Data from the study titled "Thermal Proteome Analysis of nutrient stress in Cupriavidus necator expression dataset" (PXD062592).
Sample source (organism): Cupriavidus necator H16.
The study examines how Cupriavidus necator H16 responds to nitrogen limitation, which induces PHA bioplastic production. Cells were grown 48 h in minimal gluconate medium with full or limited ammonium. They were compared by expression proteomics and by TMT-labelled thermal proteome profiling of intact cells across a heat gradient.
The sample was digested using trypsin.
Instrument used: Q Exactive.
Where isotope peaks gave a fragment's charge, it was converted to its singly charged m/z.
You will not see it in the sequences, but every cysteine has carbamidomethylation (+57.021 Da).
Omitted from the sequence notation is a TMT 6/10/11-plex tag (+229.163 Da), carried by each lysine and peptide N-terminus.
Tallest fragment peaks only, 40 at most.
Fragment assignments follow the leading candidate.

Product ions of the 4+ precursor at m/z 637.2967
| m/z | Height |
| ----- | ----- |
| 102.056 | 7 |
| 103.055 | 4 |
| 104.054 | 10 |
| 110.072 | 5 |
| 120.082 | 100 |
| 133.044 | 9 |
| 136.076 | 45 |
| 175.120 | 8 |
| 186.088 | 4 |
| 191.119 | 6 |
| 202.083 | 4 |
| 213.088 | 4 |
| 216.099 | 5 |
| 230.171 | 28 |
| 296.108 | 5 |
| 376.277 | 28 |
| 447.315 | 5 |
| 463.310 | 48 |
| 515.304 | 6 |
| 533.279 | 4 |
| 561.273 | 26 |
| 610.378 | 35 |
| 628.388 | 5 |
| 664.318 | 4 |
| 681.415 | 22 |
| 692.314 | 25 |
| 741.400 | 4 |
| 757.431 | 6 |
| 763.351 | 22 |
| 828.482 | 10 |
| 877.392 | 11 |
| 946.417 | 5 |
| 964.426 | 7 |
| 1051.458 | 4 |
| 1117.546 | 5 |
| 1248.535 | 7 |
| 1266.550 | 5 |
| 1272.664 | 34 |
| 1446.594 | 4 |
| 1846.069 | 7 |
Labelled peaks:
m/z 376.277: y(1) +K
m/z 463.310: y(2) +S
m/z 610.378: y(3) +F
m/z 681.415: y(4) +A
m/z 828.482: y(5) +F
m/z 561.273: b(3) +DSE
m/z 692.314: b(4) +M
m/z 763.351: b(5) +A
m/z 877.392: b(6) +N
m/z 964.426: b(7) +S
m/z 1051.458: b(8) +S
m/z 1266.550: b(10) +NT
m/z 946.417: b(7)-H2O
m/z 1248.535: b(10)-H2O
m/z 533.279: a(3)
m/z 664.318: a(4)
m/z 186.088: internal AN
m/z 202.083: internal NS
m/z 216.099: internal NT
m/z 102.056: immonium E
m/z 104.054: immonium M
m/z 120.082: immonium F
m/z 133.044: immonium C(cam)
m/z 136.076: immonium Y
m/z 230.171: tag ion
Top candidate: DSEMANSSNTECYFAFSK (confident)
PTMs: only the fixed ones; Elemental formula: C103[13C]8H166N24[15N]2O38S2; Mass error: +2.7 ppm; Explained intensity: 82%; Protein match: Hypothetical lipoprotein (H16_B2304, Q0JYT8); Position in protein: 148-165; Species: Cupriavidus necator